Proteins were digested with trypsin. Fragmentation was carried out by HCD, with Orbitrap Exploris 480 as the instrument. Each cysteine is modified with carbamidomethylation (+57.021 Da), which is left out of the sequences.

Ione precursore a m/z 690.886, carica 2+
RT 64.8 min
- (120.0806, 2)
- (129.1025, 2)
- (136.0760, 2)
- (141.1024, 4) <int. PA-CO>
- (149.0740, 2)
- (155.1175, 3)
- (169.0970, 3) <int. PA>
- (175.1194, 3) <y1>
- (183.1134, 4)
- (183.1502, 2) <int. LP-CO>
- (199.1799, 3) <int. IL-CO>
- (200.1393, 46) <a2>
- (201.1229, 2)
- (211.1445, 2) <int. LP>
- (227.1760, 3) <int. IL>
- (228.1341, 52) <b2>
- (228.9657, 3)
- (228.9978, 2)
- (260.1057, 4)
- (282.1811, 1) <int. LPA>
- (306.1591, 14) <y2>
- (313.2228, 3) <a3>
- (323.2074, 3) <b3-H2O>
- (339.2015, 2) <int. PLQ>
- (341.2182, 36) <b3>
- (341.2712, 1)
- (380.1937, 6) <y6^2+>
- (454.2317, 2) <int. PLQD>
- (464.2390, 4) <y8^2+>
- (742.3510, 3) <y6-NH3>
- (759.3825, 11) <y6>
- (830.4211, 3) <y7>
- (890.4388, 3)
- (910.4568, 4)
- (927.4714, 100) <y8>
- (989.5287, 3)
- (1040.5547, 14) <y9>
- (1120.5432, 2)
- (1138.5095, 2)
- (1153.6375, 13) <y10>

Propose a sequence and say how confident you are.
NILLPAPLQDMR
How sure: 99%

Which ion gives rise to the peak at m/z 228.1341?
m/z 228.1341 corresponds to b2, i.e. the first 2 residues (NI), charge 1+.